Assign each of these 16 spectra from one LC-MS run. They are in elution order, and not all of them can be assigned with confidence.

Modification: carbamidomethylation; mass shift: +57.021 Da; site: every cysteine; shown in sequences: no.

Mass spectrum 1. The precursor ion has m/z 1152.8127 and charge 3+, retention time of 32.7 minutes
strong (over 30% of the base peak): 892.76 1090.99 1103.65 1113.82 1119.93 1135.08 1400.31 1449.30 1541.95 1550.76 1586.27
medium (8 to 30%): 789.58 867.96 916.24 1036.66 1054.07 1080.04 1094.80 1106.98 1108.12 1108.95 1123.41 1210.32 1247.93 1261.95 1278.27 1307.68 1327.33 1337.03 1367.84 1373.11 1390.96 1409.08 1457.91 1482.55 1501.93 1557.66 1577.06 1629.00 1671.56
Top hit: NAVASVQNGPGGGTSSSSIGNASKS[Phospho]DES[Phospho]GAEETDK selected as M+1 20%; or NAVASVQNGPGGGTSSSSIGNAS[Phospho]KSDES[Phospho]GAEETDK selected as M+1 15%; or NAVASVQN[Deamidated]GPGGGTSSSSIGNASKS[Phospho]DES[Phospho]GAEETDK 5%; or NAVASVQNGPGGGTSSSSIGNASKS[Phospho]DESGAEET[Phospho]DK selected as M+1 5%
Peaks accounted for, assuming the first:
| m/z | ion |
|---|---|
| 892.76 | y16^2 |
| 916.24 | y8 |
| 1036.66 | y19^2 |
| 1080.04 | y20^2 |
| 1090.99 | y33^3 |
| 1119.93 | prec-H3PO4^3 |
| 1123.41 | y21^2 |
| 1327.33 | y11 |
| 1409.08 | b30-H2O^2 or y29-H3PO4^2 |
| 1457.91 | y29^2 |
| 1482.55 | b31^2 |
| 1501.93 | y31-H3PO4^2 |
| 1550.76 | y31^2 |
| 1586.27 | y32^2 |
| 1671.56 | y34^2 or b19 |

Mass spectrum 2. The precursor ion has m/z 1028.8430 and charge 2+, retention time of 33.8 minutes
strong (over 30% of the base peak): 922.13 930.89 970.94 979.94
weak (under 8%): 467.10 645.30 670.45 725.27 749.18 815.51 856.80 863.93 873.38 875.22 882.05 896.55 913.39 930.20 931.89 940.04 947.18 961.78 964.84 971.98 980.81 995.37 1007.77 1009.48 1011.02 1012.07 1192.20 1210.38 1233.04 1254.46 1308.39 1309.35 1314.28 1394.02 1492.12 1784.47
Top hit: DLTHS[Phospho]DS[Phospho]ESS[Phospho]LHMSDR 35%; or DLTHS[Phospho]DS[Phospho]ES[Phospho]SLHMSDR 25%; or DLTHS[Phospho]DSES[Phospho]S[Phospho]LHMSDR 10%; or DLTHS[Phospho]DS[Phospho]ESSLHMS[Phospho]DR 10%
These differ only in where the modification sits.
Peaks accounted for, assuming the first:
| m/z | ion |
|---|---|
| 645.30 | y5 |
| 749.18 | b6 |
| 922.13 | y15-H3PO4^2 |
| 947.18 | b8-H3PO4 |
| 970.94 | y15^2 |
| 979.94 | prec-H3PO4^2 |
| 995.37 | y8-NH3 |
| 1210.38 | y10-H3PO4 |
| 1308.39 | y10 |
| 1309.35 | y10 isotope |
| 1314.28 | b11-H3PO4 |
| 1784.47 | b15-H3PO4 |

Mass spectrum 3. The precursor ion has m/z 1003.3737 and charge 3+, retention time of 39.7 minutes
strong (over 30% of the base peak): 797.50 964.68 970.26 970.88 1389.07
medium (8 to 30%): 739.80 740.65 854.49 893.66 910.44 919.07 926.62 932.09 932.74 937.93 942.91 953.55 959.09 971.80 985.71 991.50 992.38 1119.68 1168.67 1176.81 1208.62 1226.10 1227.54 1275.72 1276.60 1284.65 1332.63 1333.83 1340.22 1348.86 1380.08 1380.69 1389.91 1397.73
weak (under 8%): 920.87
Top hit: VIENTDGS[Phospho]EEEMDARDS[Phospho]DFN[Deamidated]GTKASE selected as M+1 75%
Peaks accounted for:
| m/z | ion |
|---|---|
| 739.80 | y13^2 |
| 797.50 | y14^2 |
| 854.49 | y8 |
| 942.91 | y17-H3PO4^2 |
| 1168.67 | y20^2 |
| 1208.62 | b20^2 |
| 1226.10 | y21^2 |
| 1276.60 | y22^2 |
| 1284.65 | y23-H3PO4^2 |
| 1333.83 | y23^2 |
| 1380.69 | y13-H3PO4 |
| 1389.07 | y24-H2O^2 |

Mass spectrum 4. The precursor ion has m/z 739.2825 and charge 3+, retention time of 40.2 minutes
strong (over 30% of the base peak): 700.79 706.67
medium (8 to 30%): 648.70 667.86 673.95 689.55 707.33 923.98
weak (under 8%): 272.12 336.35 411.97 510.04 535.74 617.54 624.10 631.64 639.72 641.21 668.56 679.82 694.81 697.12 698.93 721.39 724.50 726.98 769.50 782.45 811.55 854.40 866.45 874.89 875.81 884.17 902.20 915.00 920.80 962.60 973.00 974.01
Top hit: S[Phospho]SSRGS[Phospho]PTPEWDMKAS[Phospho]PR 25%; or SSS[Phospho]RGS[Phospho]PTPEWDMKAS[Phospho]PR 20%; or SS[Phospho]SRGS[Phospho]PTPEWDMKAS[Phospho]PR 20%; or SSSRGS[Phospho]PT[Phospho]PEWDMKAS[Phospho]PR 5%
These differ only in where the modification sits.
Peaks accounted for, assuming the first:
| m/z | ion |
|---|---|
| 272.12 | y2 |
| 336.35 | y6-H3PO4^2 |
| 624.10 | b6-H3PO4 |
| 698.93 | y12-H3PO4^2 |
| 706.67 | prec-H3PO4^3 |
| 721.39 | b7-H3PO4 |
| 769.50 | y6 |
| 782.45 | y13-H3PO4^2 |
| 866.45 | y7-H2O |
| 902.20 | b8-H2O |
| 923.98 | b16-H3PO4^2 |

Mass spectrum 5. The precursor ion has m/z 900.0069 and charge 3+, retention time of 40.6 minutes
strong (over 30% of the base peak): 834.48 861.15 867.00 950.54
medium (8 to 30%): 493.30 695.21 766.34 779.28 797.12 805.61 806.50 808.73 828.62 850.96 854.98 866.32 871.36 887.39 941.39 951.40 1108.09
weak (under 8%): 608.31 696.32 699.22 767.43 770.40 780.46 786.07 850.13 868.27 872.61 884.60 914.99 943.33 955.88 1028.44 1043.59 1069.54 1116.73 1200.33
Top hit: SVS[Phospho]KESVASMGADS[Phospho]GDDFASDGSSSR selected as M+2 40%; or S[Phospho]VSKESVASMGADS[Phospho]GDDFASDGSSSR selected as M+2 25%; or SVSKES[Phospho]VASMGADS[Phospho]GDDFASDGSSSR selected as M+2 10%; or SVS[Phospho]KESVAS[Phospho]MGADSGDDFASDGSSSR selected as M+2 10%
These differ only in where the modification sits.
Peaks accounted for, assuming the first:
| m/z | ion |
|---|---|
| 493.30 | y5 |
| 608.31 | y6 |
| 695.21 | y7 |
| 696.32 | y7 isotope |
| 699.22 | b7-H3PO4 |
| 766.34 | y8 |
| 767.43 | y8 isotope |
| 770.40 | b8-H3PO4 |
| 779.28 | b7-H2O |
| 786.07 | b16-H3PO4^2 |
| 805.61 | y16^2 |
| 834.48 | b16^2 |
| 867.00 | prec-H3PO4^3 |
| 868.27 | b8 |
| 871.36 | y17^2 |
| 914.99 | y18^2 |
| 941.39 | y19-H2O^2 |
| 950.54 | y19^2 |
| 1028.44 | y10 |
| 1043.59 | y21^2 |
| 1108.09 | y22^2 |
| 1200.33 | y12 |

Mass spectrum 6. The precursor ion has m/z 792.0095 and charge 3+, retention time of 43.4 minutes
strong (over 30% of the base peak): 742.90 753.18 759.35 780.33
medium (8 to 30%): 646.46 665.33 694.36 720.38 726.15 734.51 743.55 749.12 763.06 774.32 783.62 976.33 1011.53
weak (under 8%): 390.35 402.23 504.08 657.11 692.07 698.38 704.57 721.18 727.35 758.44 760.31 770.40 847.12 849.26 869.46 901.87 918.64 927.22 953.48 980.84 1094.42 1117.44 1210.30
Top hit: S[Phospho]PSASS[Phospho]LSSMSSVASSVSSKPSR selected as M+1 15%; or S[Phospho]PSASSLS[Phospho]SMSSVASSVSSKPSR selected as M+1 10%; or S[Phospho]PSAS[Phospho]SLSSMSSVASSVSSKPSR selected as M+1 10%; or S[Phospho]PSASSLSSMSS[Phospho]VASSVSSKPSR selected as M+1 5%
These differ only in where the modification sits.
Peaks accounted for, assuming the first:
| m/z | ion |
|---|---|
| 720.38 | b14^2 |
| 743.55 | y7-NH3 |
| 749.12 | y15^2 |
| 758.44 | b16-H3PO4^2 |
| 759.35 | prec-H3PO4^3 |
| 783.62 | y16-H2O^2 |
| 927.22 | y19-H3PO4^2 |
| 976.33 | y19^2 |
| 1011.53 | y20^2 |

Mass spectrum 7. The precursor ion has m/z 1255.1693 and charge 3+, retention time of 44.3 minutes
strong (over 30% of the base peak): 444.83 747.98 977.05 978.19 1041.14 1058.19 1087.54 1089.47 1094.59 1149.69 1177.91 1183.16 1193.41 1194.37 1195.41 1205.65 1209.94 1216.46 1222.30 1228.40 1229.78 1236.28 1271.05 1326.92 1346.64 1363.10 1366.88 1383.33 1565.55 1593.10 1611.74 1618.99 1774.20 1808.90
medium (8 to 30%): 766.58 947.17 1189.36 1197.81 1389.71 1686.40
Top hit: TAAKS[Phospho]PDLSNQNSDQANEEWETASESS[Phospho]DFASER selected as M+2 25%; or TAAKS[Phospho]PDLSNQNSDQANEEWETASESSDFAS[Phospho]ER selected as M+2 20%; or TAAKS[Phospho]PDLSNQNSDQANEEWETASES[Phospho]SDFASER selected as M+2 15%; or TAAKSPDLS[Phospho]NQNSDQANEEWETASESS[Phospho]DFASER selected as M+2 5%
These differ only in where the modification sits.
Peaks accounted for, assuming the first:
| m/z | ion |
|---|---|
| 766.58 | b8-H3PO4 |
| 1041.14 | b19^2 |
| 1149.69 | b21-H3PO4^2 |
| 1189.36 | b21-H2O^2 |
| 1193.41 | b11 |
| 1194.37 | y10 |
| 1195.41 | y10 isotope |
| 1222.30 | prec-H3PO4^3 |
| 1228.40 | y21^2 |
| 1686.40 | b30^2 |

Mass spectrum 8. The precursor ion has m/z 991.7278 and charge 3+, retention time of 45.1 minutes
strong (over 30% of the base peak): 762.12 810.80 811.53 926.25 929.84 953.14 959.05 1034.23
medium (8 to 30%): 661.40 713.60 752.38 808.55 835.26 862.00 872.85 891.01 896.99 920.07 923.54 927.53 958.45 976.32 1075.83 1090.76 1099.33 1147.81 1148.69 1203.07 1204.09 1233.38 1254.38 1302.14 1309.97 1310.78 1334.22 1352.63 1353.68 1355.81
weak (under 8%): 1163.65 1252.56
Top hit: SVS[Phospho]PVQDLDDDTPPS[Phospho]PAHSDMPYDAR selected as M+1 50%; or S[Phospho]VSPVQDLDDDTPPS[Phospho]PAHSDMPYDAR selected as M+1 20%; or SVS[Phospho]PVQDLDDDTPPSPAHS[Phospho]DMPYDAR selected as M+1 15%; or S[Phospho]VSPVQDLDDDTPPSPAHS[Phospho]DMPYDAR selected as M+1 5%
These differ only in where the modification sits.
Peaks accounted for, assuming the first:
| m/z | ion |
|---|---|
| 713.60 | y13-H3PO4^2 or y12^2 |
| 752.38 | y6 |
| 762.12 | y13^2 or y14-H3PO4^2 |
| 810.80 | y14^2 |
| 896.99 | b16-H2O^2 or y24-H3PO4^3 |
| 923.54 | b9-H3PO4 or y24-H2O^3 |
| 927.53 | y17-H3PO4^2 |
| 929.84 | y24^3 or y25-H3PO4^3 |
| 959.05 | prec-H3PO4^3 |
| 976.32 | y17^2 |
| 1034.23 | y18^2 |
| 1090.76 | y19^2 |
| 1147.81 | y20^2 |
| 1233.38 | b11-H2O |
| 1252.56 | y22-H2O^2 |
| 1309.97 | y23^2 |
| 1352.63 | b12 |
| 1353.68 | b12 isotope |

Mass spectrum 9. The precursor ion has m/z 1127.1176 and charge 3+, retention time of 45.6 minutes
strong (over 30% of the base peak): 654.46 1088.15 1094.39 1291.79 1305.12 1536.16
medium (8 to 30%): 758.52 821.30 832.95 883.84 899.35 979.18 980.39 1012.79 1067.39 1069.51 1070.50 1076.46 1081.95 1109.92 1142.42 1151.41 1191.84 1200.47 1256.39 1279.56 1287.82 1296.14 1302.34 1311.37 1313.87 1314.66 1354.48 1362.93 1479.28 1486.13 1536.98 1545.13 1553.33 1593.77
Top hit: KS[Phospho]MESDPEDFSDETNTETLYGTS[Phospho]PPSTPR selected as M+1 30%; or KSMES[Phospho]DPEDFSDETNTETLYGTS[Phospho]PPSTPR selected as M+1 25%; or KSMESDPEDFS[Phospho]DETNTETLYGTS[Phospho]PPSTPR selected as M+1 15%; or KSMESDPEDFSDETNT[Phospho]ETLYGTS[Phospho]PPSTPR selected as M+1 5%
These differ only in where the modification sits.
Peaks accounted for, assuming the first:
| m/z | ion |
|---|---|
| 654.46 | y6 |
| 821.30 | y7 |
| 1067.39 | y19^2 |
| 1094.39 | prec-H3PO4^3 |
| 1142.42 | y10 |
| 1151.41 | b20-H3PO4^2 |
| 1200.47 | b20^2 |
| 1279.56 | b22^2 |
| 1302.34 | y23-H2O^2 |
| 1311.37 | y23^2 |
| 1362.93 | b24-H3PO4^2 or b23^2 |
| 1545.13 | b27-H2O^2 |
| 1593.77 | b28-H2O^2 |

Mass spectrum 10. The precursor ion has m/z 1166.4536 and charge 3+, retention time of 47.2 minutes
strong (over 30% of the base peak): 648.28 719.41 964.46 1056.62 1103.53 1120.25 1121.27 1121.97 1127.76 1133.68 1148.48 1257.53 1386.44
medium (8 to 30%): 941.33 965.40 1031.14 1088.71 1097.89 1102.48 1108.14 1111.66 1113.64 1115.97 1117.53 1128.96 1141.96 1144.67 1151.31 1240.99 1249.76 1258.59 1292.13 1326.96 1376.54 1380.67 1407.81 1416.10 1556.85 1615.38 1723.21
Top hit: RGSDAS[Phospho]DFDLLETQSACS[Phospho]DTSESSAAGGQGSSR selected as M+1 10%; or RGS[Phospho]DASDFDLLETQSACS[Phospho]DTSESSAAGGQGSSR selected as M+1 10%; or RGSDAS[Phospho]DFDLLETQSACSDTS[Phospho]ESSAAGGQGSSR selected as M+1 10%; or RGS[Phospho]DASDFDLLETQSACSDTS[Phospho]ESSAAGGQGSSR selected as M+1 10%
These differ only in where the modification sits.
Peaks accounted for, assuming the first:
| m/z | ion |
|---|---|
| 648.28 | y7 |
| 719.41 | y8 |
| 941.33 | y19^2 |
| 964.46 | y11 |
| 965.40 | y11 isotope |
| 1111.66 | y22-H2O^2 |
| 1120.25 | y22^2 |
| 1133.68 | prec-H3PO4^3 |
| 1144.67 | b10 |
| 1257.53 | b11 |
| 1258.59 | b11 isotope |
| 1380.67 | b25-H2O^2 |
| 1386.44 | b12 |
| 1416.10 | b26-H2O^2 |

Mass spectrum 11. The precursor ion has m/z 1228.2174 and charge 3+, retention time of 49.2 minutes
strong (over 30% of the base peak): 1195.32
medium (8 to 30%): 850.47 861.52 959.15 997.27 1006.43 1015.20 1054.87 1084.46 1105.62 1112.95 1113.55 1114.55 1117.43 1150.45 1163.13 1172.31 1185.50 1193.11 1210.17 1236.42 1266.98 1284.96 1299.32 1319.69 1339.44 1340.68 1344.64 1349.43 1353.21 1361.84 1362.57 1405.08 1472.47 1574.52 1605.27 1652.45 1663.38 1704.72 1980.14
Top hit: SRIPS[Phospho]PLQPETEGTPDDEPSEPEPSPSTLIY[Phospho]R selected as M+1 35%; or SRIPS[Phospho]PLQPETEGTPDDEPSEPEPS[Phospho]PSTLIYR selected as M+1 25%; or SRIPS[Phospho]PLQPETEGTPDDEPSEPEPSPS[Phospho]TLIYR selected as M+1 10%; or S[Phospho]RIPSPLQPETEGTPDDEPSEPEPSPSTLIY[Phospho]R selected as M+1 5%
These differ only in where the modification sits.
Peaks accounted for, assuming the first:
| m/z | ion |
|---|---|
| 959.15 | b8 |
| 997.27 | y17-H2O^2 |
| 1006.43 | y17^2 or b18-H2O^2 |
| 1015.20 | b18^2 or b19-H3PO4^2 |
| 1054.87 | y18^2 or b19-H2O^2 |
| 1105.62 | y19^2 |
| 1113.55 | y9 |
| 1172.31 | b21^2 |
| 1185.50 | b10 |
| 1195.32 | prec-H3PO4^3 |
| 1284.96 | b23^2 |
| 1339.44 | y11 |
| 1361.84 | y24^2 |
| 1472.47 | b13 |
| 1652.45 | y14 |
| 1663.38 | y29^2 |

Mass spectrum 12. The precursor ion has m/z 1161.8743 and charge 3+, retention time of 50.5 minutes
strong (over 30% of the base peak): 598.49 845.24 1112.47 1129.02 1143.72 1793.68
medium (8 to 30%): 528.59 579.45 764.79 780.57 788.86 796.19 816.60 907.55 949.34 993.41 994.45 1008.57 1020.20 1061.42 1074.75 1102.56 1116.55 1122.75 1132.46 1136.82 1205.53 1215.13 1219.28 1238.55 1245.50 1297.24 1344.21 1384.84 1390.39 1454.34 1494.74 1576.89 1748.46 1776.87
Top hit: SPGAFDMSGVGGSLAESVGSPPPAATPT[Phospho]PT[Phospho]PPTRK selected as M+2 20%; or SPGAFDMSGVGGSLAESVGSPPPAAT[Phospho]PTPT[Phospho]PPTRK selected as M+2 20%; or SPGAFDMSGVGGSLAES[Phospho]VGS[Phospho]PPPAATPTPTPPTRK selected as M+2 15%; or SPGAFDMSGVGGSLAESVGSPPPAAT[Phospho]PT[Phospho]PTPPTRK selected as M+2 5%
These differ only in where the modification sits.
Peaks accounted for, assuming the first:
| m/z | ion |
|---|---|
| 579.45 | y10-H3PO4^2 |
| 598.49 | y5 |
| 796.19 | y15-H3PO4^2 or y14^2 |
| 816.60 | b18-H2O^2 |
| 949.34 | b10 |
| 1074.75 | y20^2 |
| 1129.02 | prec-H3PO4^3 |
| 1132.46 | b13-H2O or y34^3 |
| 1238.55 | y24^2 or y10-NH3 |
| 1245.50 | b14-H2O |
| 1454.34 | y29^2 |
| 1494.74 | y13 |
| 1793.68 | b20 |

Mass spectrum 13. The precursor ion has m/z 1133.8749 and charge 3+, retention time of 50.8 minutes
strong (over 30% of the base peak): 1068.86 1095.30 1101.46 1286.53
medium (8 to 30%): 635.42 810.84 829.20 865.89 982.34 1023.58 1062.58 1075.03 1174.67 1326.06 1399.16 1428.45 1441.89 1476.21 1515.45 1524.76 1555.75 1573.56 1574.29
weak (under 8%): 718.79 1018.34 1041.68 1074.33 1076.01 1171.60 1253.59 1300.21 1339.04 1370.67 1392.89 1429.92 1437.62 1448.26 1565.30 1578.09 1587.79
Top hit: RPPS[Phospho]PDVIVLS[Phospho]DSEQPSS[Phospho]PRVNGLTTVALK 25%; or RPPS[Phospho]PDVIVLS[Phospho]DSEQPS[Phospho]SPRVNGLTTVALK 5%; or RPPS[Phospho]PDVIVLS[Phospho]DSEQPSSPRVNGLTT[Phospho]VALK 5%; or RPPS[Phospho]PDVIVLS[Phospho]DSEQPSSPRVNGLT[Phospho]TVALK 5%
These differ only in where the modification sits.
Peaks accounted for, assuming the first:
| m/z | ion |
|---|---|
| 810.84 | y15^2 |
| 829.20 | b7 |
| 865.89 | y16-H2O^2 or y16-NH3^2 |
| 982.34 | y18^2 |
| 1023.58 | b9-H2O |
| 1041.68 | b9 |
| 1074.33 | y20-H3PO4^2 |
| 1101.46 | prec-H3PO4^3 |
| 1286.53 | y23^2 |
| 1392.89 | y26-H3PO4^2 |
| 1441.89 | y26^2 |
| 1476.21 | y27-H3PO4^2 |
| 1524.76 | y28-H3PO4^2 |
| 1573.56 | y29-H3PO4^2 or y28^2 |
| 1578.09 | b29-H3PO4^2 |

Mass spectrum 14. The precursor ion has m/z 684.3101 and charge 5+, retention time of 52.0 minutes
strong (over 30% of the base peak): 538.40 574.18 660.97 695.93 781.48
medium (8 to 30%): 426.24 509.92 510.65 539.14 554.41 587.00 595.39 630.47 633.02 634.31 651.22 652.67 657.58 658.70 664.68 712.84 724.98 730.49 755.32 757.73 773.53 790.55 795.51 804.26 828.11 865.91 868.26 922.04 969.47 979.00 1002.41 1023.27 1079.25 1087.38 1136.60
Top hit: S[Phospho]APPAGDEPLAETES[Phospho]ESEAELAGFSPVVDVKK selected as M+1 40%; or S[Phospho]APPAGDEPLAETESES[Phospho]EAELAGFSPVVDVKK selected as M+1 15%; or SAPPAGDEPLAET[Phospho]ES[Phospho]ESEAELAGFSPVVDVKK selected as M+1 10%; or S[Phospho]APPAGDEPLAET[Phospho]ESESEAELAGFSPVVDVKK selected as M+1 10%
These differ only in where the modification sits.
Peaks accounted for, assuming the first:
| m/z | ion |
|---|---|
| 509.92 | y9^2 |
| 538.40 | y10^2 |
| 574.18 | y11^2 |
| 630.47 | y12^2 |
| 664.68 | prec-H3PO4^5 |
| 730.49 | y14^2 |
| 804.26 | b9-H3PO4 |
| 1079.25 | b20^2 |

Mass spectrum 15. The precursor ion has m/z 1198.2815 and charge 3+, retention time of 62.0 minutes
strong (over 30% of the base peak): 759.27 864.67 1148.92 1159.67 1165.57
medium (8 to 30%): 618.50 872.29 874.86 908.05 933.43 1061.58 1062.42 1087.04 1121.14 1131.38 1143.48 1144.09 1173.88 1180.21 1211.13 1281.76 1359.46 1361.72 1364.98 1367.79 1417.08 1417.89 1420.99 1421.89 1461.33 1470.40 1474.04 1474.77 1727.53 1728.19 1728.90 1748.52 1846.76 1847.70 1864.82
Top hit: SGSCSS[Phospho]PQPKPNYPPLSPPLPLPQLLPSVTEAR selected as M+1 45%; or SGS[Phospho]CSSPQPKPNYPPLSPPLPLPQLLPSVTEAR selected as M+1 15%; or SGSCS[Phospho]SPQPKPNYPPLSPPLPLPQLLPSVTEAR selected as M+1 10%; or S[Phospho]GSCSSPQPKPNYPPLSPPLPLPQLLPSVTEAR selected as M+1 10%
These differ only in where the modification sits.
Peaks accounted for, assuming the first:
| m/z | ion |
|---|---|
| 759.27 | y7 |
| 864.67 | y16^2 |
| 872.29 | y8 |
| 908.05 | y17^2 or y25^3 |
| 1061.58 | y20^2 |
| 1121.14 | y30^3 |
| 1143.48 | y21^2 |
| 1165.57 | prec-H3PO4^3 |
| 1361.72 | y25^2 |
| 1417.08 | b26^2 or b27-H3PO4^2 |
| 1470.40 | b13 |
| 1474.04 | y27^2 |
| 1846.76 | b17-H2O |
| 1847.70 | b17-H2O isotope |
| 1864.82 | b17 |

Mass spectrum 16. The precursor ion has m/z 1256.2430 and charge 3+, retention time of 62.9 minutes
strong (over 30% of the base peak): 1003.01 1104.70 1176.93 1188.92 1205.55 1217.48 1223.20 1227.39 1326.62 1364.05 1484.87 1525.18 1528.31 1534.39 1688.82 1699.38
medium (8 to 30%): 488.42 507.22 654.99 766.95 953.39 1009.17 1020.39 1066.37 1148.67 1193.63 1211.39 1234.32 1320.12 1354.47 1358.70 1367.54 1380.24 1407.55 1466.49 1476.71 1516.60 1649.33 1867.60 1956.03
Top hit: S[Phospho]NSTTQVNQSWTGSPRPAEPTDFLMLFEGSTSGR selected as M+1 55%; or SNS[Phospho]TTQVNQSWTGSPRPAEPTDFLMLFEGSTSGR selected as M+1 20%; or SNSTT[Phospho]QVNQSWTGSPRPAEPTDFLMLFEGSTSGR selected as M+1 5%
These differ only in where the modification sits.
Peaks accounted for, assuming the first:
| m/z | ion |
|---|---|
| 507.22 | y5 |
| 953.39 | y9 |
| 1104.70 | y20^2 |
| 1176.93 | y22^2 |
| 1211.39 | b22^2 |
| 1223.20 | prec-H3PO4^3 |
| 1227.39 | y23^2 |
| 1320.12 | y24^2 |
| 1326.62 | y12-H2O |
| 1364.05 | y25^2 |
| 1407.55 | b25^2 |
| 1484.87 | y27^2 |
| 1528.31 | b27-H2O^2 |
| 1534.39 | y28^2 |
| 1699.38 | y31^2 |

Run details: Sample origin: Mus musculus. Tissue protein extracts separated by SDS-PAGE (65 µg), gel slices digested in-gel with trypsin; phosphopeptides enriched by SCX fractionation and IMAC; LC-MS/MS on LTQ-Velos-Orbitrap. Sample details: run type: fraction series; material: testis; extract: phosphopeptides, SCX-IMAC enrichment; fraction: 5. Digested with trypsin. The data were collected using CID fragmentation. Expect fragment mass errors of up to 0.5 m/z.